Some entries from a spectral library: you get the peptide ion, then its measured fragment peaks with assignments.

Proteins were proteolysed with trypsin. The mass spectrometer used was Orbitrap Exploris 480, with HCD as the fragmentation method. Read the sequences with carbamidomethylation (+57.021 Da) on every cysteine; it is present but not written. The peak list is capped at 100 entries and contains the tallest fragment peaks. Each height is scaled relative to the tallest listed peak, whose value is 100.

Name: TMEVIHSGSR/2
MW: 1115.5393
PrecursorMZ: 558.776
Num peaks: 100
120.08 9
129.10 17
130.09 3
136.08 4
147.11 6
157.10 32
158.09 10 y1-NH3
175.12 100 y1
183.11 2
183.15 6
185.16 4
186.12 4
201.10 5
201.13 4
205.10 39 a2
211.14 4
215.14 3
228.98 4
229.10 2
229.12 2 int. EV
230.08 3
233.10 27 b2
251.15 2 int. IH
252.15 9
261.09 4 int. ME
269.12 5
272.14 10 y5^2+
278.12 2
286.15 2
287.13 6
295.15 19
304.16 74
312.18 4
319.17 4 y3
328.68 6 y6^2+
332.23 2
342.18 5
344.13 2 b3-H2O
350.22 4 int. VIH
360.16 2 int. MEV
362.14 28 b3
378.21 4 y7^2+
384.20 10
388.19 4 y4-H2O
406.20 18 y4
433.21 4
433.72 5 y8-H2O^2+
442.73 6 y8^2+
444.73 3
461.21 7 b4
463.24 3
463.74 2
472.24 2
484.74 37
493.26 10
498.28 9
504.24 24
508.25 5 y9^2+
516.29 6
523.28 3
526.26 5
530.30 2
537.77 3
540.30 2
541.29 18
541.75 4
543.26 40 y5
549.77 22 parent-H2O^2+
550.27 47 parent-NH3^2+
596.29 2
601.26 2
613.31 20
619.27 15
639.33 2
656.35 38 y6
682.36 3
684.35 4
755.42 20 y7
758.34 11
785.40 17
796.37 4
811.40 3
813.39 54
828.42 4
866.45 4 y8-H2O
867.44 4 y8-NH3
871.42 15
884.46 43 y8
914.44 13 a9
915.45 5
925.47 5
926.46 3
942.43 28 b9
950.48 2
951.46 2
959.46 3
960.44 13
968.48 22
989.50 4
1006.44 2
P(correct): 0.99

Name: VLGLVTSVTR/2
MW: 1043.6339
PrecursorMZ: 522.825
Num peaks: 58
120.08 15
129.10 17
130.09 5
136.08 21
143.12 9 int. LG-CO
147.11 8
158.09 3 y1-NH3
162.46 2
171.11 4 int. LG
173.13 6 int. VT-CO
175.12 16 y1
183.11 3 int. VT-H2O
185.14 2
185.16 71 a2
187.11 6 int. SV
193.10 3
199.18 3
201.12 7 int. VT
213.16 27 b2
217.13 4
218.15 5
228.96 4
228.99 8
240.14 3
259.14 7 y2-NH3
265.12 3
270.15 5
270.18 34 b3
276.17 2 y2
278.16 2
284.20 8 int. LGL
293.11 3
346.18 2
355.27 8 a4
375.24 3 y3
383.27 4 b4
462.27 4 y4
494.32 2
539.32 3
563.31 43 y5
577.31 3
591.26 7
617.37 3
619.32 3
662.38 40 y6
679.38 4
688.41 3
704.34 2
732.39 2
775.47 6 y7
814.49 5 y8-H2O
815.47 3 y8-NH3
832.34 2
832.49 100 y8
832.69 3
918.46 4
945.58 9 y9
1065.54 2
P(correct): 0.99